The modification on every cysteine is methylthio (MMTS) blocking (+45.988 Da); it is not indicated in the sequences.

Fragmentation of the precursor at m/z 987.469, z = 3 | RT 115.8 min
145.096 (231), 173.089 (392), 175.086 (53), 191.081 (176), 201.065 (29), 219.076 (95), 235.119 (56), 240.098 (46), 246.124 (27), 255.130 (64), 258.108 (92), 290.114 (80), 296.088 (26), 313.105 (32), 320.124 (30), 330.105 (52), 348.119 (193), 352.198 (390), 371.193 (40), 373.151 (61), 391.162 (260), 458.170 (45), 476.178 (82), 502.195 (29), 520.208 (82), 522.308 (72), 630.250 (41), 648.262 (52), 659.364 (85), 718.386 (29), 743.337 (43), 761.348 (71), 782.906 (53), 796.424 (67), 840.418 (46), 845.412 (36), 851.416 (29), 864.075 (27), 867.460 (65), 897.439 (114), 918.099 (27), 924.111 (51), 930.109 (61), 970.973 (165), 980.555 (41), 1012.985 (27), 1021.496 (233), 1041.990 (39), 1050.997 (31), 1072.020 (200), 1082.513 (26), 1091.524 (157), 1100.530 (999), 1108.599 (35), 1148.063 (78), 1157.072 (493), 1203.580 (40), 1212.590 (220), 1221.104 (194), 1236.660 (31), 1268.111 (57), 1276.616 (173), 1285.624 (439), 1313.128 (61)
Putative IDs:
#1 TAW[+31.9898]EQLGTTFNDEAQQQLAHHGLPHV (fairly high)
PTMs: dioxidation on W3; Chemical formula: C129H190N38O43; Explained intensity: 81%; Bond coverage: 19 of 25; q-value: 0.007; Source protein: GLOBIN domain-containing protein (HPBE_LOCUS8958, A0A183FNA3)
Ions assigned:
- 352.198: y3
- 522.308: y5
- 659.364: y6
- 796.424: y7
- 867.460: y8
- 1108.599: y10
- 1236.660: y11
- 718.386: y13++
- 782.906: y14++
- 840.418: y15++
- 897.439: y16++
- 970.973: y17++
- 1021.496: y18++
- 1072.020: y19++
- 1100.530: y20++
- 1157.072: y21++
- 1221.104: y22++
- 1285.624: y23++
- 930.109: y24+++
- 391.162: b3
- 520.208: b4
- 648.262: b5
- 761.348: b6
- 1012.985: y18-NH3++
- 1091.524: y20-H2O++
- 1148.063: y21-H2O++
- 1212.590: y22-NH3++
- 1276.616: y23-H2O++
- 373.151: b3-H2O
- 502.195: b4-H2O
- 630.250: b5-H2O
- 743.337: b6-H2O
- 145.096: a2
- 235.119: int PH
- 240.098: int EQ-H2O
- 258.108: int EQ
- 290.114: int AW[+31.9898]
- 320.124: int W[+31.9898]E-CO
- 348.119: int W[+31.9898]E
- 371.193: int EQL
- 458.170: int W[+31.9898]EQ-H2O
- 476.178: int W[+31.9898]EQ

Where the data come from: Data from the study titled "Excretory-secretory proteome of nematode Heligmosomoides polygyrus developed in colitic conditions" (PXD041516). The sample was taken from Heligmosomoides polygyrus bakeri. Digestion enzyme: trypsin. The mass spectrometer used for acquisition was LTQ Orbitrap Elite.